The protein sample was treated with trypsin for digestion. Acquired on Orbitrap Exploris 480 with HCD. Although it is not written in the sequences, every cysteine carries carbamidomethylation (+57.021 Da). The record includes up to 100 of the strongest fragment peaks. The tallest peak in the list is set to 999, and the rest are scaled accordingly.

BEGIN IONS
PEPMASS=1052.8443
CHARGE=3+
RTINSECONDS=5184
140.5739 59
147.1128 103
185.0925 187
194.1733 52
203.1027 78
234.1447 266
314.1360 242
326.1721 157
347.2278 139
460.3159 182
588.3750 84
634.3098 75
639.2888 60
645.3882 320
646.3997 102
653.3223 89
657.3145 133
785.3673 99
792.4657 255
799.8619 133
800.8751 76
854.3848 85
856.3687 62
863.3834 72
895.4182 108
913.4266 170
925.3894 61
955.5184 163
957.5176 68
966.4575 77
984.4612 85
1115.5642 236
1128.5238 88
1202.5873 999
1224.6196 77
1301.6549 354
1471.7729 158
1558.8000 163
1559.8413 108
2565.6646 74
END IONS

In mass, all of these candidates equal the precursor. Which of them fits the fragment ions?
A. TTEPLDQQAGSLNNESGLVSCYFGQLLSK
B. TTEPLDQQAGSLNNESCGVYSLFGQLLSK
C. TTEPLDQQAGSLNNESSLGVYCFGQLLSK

Answer: A, TTEPLDQQAGSLNNESGLVSCYFGQLLSK.

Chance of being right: 0.99
Fragment matches:
147.1128,y1
234.1447,y2
347.2278,y3
460.3159,y4
588.3750,y5
645.3882,y6
792.4657,y7
955.5184,y8
1115.5642,y9
1202.5873,y10
1301.6549,y11
1471.7729,y13
1558.8000,y14
203.1027,b2
657.3145,b6
785.3673,b7
913.4266,b8
984.4612,b9
1128.5238,b11
185.0925,b2-H2O
314.1360,b3-H2O
639.2888,b6-H2O
895.4182,b8-H2O
966.4575,b9-H2O
326.1721,internal PLD
653.3223,internal PLDQQA